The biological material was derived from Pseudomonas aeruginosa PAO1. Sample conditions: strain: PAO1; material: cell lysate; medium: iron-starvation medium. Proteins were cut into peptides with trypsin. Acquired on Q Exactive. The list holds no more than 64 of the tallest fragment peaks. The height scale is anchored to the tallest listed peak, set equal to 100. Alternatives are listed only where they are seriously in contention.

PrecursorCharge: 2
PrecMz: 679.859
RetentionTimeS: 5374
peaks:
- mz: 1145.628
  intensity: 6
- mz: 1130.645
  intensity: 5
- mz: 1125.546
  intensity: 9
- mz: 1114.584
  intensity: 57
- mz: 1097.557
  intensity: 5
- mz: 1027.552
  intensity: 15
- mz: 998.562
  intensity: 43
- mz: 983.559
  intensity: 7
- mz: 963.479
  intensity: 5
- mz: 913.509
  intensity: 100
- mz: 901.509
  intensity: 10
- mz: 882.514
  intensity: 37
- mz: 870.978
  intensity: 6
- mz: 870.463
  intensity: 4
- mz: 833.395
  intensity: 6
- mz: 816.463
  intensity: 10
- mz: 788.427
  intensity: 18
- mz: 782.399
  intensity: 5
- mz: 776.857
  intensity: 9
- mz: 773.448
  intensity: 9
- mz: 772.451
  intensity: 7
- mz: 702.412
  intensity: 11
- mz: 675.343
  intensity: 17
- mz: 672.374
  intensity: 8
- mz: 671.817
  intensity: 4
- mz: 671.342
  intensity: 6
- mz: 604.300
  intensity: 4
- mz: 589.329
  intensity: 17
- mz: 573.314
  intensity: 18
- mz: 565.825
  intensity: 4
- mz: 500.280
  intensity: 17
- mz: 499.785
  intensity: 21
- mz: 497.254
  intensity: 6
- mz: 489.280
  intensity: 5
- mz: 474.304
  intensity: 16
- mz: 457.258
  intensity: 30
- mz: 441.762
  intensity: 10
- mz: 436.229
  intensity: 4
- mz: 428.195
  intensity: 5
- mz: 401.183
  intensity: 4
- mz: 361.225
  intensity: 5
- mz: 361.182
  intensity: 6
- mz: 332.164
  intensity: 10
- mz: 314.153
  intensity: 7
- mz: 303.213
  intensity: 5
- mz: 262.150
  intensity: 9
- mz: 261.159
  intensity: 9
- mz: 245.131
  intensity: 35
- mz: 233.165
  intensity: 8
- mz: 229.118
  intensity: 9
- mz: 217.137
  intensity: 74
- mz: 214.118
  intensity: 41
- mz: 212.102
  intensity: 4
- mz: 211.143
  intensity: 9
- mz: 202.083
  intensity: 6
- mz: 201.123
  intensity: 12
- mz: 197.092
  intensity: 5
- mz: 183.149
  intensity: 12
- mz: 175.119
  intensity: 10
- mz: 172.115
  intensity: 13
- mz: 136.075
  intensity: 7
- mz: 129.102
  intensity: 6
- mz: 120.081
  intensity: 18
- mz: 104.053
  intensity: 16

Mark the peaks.
175.119	y(1) +R
262.150	y(2) +S
474.304	y(4) +LV
589.329	y(5) +D
702.412	y(6) +L
816.463	y(7) +N
913.509	y(8) +P
457.258	y(8)^2
1027.552	y(9) +N
1114.584	y(10) +S
245.131	b(2) +ML
332.164	b(3) +S
1097.557	b(10)
314.153	b(3)-18
428.195	b(4)-18
217.137	a(2)
671.342	parent-17^2
201.123	LS internal
202.083	SN internal
212.102	NP internal
229.118	LD internal
104.053	Imm-M

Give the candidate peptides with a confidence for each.
MLSNPNLDLVSR (confidence 0.99)

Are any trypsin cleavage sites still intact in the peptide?
None.